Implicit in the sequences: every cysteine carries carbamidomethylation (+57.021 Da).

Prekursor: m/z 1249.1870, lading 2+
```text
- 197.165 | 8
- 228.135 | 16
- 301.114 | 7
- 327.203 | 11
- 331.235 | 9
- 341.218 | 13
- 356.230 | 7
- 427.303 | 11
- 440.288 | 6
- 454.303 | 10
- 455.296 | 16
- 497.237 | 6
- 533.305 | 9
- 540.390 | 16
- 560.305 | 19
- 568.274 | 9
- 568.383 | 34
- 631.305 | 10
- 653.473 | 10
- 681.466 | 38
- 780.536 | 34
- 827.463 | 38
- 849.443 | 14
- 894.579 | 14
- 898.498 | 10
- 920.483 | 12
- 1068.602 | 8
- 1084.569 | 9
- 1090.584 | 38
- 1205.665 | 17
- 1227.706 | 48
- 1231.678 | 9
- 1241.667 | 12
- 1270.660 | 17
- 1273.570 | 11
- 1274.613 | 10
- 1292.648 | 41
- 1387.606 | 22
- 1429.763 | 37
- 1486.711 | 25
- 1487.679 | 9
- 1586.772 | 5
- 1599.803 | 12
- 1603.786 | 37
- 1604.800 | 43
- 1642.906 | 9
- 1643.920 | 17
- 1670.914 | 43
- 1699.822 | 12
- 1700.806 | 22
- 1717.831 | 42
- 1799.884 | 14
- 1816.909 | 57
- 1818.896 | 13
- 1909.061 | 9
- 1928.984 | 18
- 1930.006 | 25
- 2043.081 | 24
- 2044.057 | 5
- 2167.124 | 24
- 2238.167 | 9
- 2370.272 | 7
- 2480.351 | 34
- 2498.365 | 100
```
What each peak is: 331.235 y_3, 560.305 y_5, 827.463 y_8, 898.498 y_9, 1068.602 y_11, 1270.660 y_13, 1603.786 y_16, 1717.831 y_17, 1816.909 y_18, 1930.006 y_19, 2043.081 y_20, 356.230 b_3, 455.296 b_4, 568.383 b_5, 681.466 b_6, 780.536 b_7, 894.579 b_8, 1227.706 b_11, 1429.763 b_13, 1670.914 b_16, 2167.124 b_21, 2238.167 b_22, 1586.772 y_16-NH3, 1699.822 y_17-H2O, 1700.806 y_17-NH3, 1799.884 y_18-NH3, 427.303 a_4, 540.390 a_5, 653.473 a_6, 1642.906 a_16, 228.135 VQ internal, 301.114 NDA internal, 327.203 VQV internal, 341.218 QVL internal, 440.288 VQVL internal, 454.303 QVLI internal, 497.237 PAVND internal, 568.274 PAVNDA internal, 1604.800 y_16 isotope, 1643.920 a_16 isotope
Peptide: KVQVLIVNPVDSDAVAPAVNDAIK, carrying a sodium ion in place of a proton (+21.982 Da) at an undetermined site [probable]
Neutral mass: 2496.359 Da

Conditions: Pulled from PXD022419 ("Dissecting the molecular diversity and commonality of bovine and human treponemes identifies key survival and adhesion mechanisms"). Recorded for this sample: organism: Treponema phagedenis; material: cell pellet. The peptides result from digestion with trypsin. Source instrument: Q Exactive.